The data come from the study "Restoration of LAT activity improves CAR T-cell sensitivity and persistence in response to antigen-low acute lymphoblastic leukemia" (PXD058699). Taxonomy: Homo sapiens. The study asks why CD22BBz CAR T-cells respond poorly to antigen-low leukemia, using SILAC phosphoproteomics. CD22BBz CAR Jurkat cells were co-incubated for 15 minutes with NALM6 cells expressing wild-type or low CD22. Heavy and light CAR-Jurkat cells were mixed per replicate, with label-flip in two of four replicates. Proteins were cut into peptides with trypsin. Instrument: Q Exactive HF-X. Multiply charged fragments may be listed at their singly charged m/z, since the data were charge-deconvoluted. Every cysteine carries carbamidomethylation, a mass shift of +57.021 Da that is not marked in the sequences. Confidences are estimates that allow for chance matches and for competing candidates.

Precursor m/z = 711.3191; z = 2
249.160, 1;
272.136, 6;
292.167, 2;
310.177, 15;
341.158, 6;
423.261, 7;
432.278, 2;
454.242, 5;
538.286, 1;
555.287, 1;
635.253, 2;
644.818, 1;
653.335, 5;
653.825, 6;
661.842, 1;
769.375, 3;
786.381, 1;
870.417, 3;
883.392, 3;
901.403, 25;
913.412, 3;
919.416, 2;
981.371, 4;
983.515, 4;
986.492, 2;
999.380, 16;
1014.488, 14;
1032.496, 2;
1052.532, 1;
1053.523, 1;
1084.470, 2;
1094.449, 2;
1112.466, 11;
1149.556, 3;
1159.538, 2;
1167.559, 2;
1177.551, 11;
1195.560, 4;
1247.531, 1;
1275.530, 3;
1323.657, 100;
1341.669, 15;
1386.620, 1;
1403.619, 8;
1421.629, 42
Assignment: RDS(ph)LTGSSDLYK
Estimated confidence: firm
Molecular formula: C56H93N16O25P; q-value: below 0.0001; From protein: Pumilio homolog 1 (PUM1, Q14671); Location: 707-718
Annotated peaks: 272.136 = b_2, 292.167 = y_2-H2O, 310.177 = y_2, 341.158 = b_3-H3PO4, 423.261 = y_3, 454.242 = b_4-H3PO4, 538.286 = y_4, 555.287 = b_5-H3PO4, 635.253 = b_5-H2O, 769.375 = y_7, 786.381 = b_8-H3PO4, 870.417 = y_8, 901.403 = b_9-H3PO4, 981.371 = b_9-H2O, 983.515 = y_9, 999.380 = b_9, 1014.488 = b_10-H3PO4, 1052.532 = y_10-H3PO4, 1084.470 = a_10, 1094.449 = b_10-H2O, 1112.466 = b_10, 1167.559 = y_11-H3PO4, 1177.551 = b_11-H3PO4, 1247.531 = y_11-H2O, 1275.530 = b_11, 1421.629 = p